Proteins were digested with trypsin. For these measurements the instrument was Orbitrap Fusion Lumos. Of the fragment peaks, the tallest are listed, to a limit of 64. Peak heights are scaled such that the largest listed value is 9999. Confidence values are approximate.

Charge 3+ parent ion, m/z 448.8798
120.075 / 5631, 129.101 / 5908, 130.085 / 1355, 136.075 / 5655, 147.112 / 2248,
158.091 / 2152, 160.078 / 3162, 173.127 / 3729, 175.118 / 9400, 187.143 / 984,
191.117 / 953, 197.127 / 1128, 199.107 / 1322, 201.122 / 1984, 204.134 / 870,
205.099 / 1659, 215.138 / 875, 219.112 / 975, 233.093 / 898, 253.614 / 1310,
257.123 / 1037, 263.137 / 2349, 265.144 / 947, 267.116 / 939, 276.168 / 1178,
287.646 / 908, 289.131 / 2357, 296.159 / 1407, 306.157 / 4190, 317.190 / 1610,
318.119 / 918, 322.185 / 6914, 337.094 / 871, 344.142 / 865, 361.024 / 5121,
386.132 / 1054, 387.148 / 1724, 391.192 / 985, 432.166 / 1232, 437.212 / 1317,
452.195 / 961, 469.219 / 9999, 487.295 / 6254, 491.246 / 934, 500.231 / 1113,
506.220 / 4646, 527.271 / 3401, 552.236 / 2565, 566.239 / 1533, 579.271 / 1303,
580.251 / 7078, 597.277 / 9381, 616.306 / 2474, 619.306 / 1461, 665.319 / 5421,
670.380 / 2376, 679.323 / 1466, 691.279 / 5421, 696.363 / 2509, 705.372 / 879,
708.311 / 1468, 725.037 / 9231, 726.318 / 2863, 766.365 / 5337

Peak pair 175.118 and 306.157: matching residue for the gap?
Gap 131.039: methionine (M), residue mass 131.040.

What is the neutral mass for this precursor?
1343.618 Da = 3 × (m/z − 1.00728).

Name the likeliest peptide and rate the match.
FKDDLEQYMR
Assignment confidence: firm
Could also be: none close

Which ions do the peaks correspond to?
469.219: y3, 175.118: y1, 597.277: y4, 580.251: y4-NH3, 136.075: immonium Y, 506.220: b4, 306.157: y2, 726.318: y5, 289.131: y2-NH3, 158.091: y1-NH3, 708.311: y5-H2O, 619.306: b5, 253.614: b4++, 276.168: b2, 391.192: b3, 452.195: y3-NH3, 344.142: internal-DDL

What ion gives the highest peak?
m/z 469.219 represents y3, namely the last 3 residues (YMR), charge 1+.

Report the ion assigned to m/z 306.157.
m/z: 306.157 | Ion: y2 | Description: the last 2 residues (MR), charge 1+

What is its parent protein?
Dynein heavy chain linker domain-containing protein (g.36593, A0A1B6EJZ7, Cuerna arida), residues 646 to 655.